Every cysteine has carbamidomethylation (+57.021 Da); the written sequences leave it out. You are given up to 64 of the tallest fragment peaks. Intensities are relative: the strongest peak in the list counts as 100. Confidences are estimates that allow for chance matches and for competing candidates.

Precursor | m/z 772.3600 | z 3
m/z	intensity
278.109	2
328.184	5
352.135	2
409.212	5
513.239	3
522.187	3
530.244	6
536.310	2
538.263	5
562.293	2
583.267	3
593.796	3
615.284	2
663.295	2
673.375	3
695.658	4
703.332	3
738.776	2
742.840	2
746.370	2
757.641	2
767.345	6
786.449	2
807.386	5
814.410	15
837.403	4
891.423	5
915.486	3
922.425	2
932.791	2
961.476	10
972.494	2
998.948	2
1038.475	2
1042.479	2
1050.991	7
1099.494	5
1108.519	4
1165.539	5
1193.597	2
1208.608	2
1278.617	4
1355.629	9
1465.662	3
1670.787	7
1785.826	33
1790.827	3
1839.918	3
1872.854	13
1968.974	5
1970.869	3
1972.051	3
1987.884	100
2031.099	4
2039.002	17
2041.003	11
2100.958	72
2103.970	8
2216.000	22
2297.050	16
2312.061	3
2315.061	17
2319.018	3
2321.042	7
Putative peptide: VDLN(deam)SN(deam)GFICDYELHELFK
Reliability: more likely than not, 80%
Competing matches: VDLNSN(deam)GFICDYELHELFK selected as M+1 (less likely, 15%)
Precursor neutral mass: 2314.058 Da
Fragment annotation (best match): 1987.884 y16; 2100.958 y17; 1785.826 y14; 2216.000 y18; 2315.061 precursor; 1872.854 y15; 1050.991 y17²⁺; 1670.787 y13; 530.244 b5; 328.184 b3; 1099.494 y18-H2O²⁺; 807.386 y12²⁺; 915.486 y7; 673.375 y5; 1970.869 y16-NH3; 663.295 y16³⁺; 786.449 y6; 1042.479 y17-NH3²⁺; 1193.597 y9; 536.310 y4

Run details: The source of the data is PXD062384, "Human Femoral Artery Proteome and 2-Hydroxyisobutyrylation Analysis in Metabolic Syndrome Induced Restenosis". Source organism: Homo sapiens. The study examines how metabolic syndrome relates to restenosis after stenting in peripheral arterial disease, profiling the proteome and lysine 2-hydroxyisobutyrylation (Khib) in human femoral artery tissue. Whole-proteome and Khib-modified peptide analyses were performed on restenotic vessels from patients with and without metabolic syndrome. Proteins were proteolysed with trypsin. The instrument in this experiment was timsTOF Pro. The peak lists were processed by MaxQuant, which moves fragments of known charge to their 1+ m/z.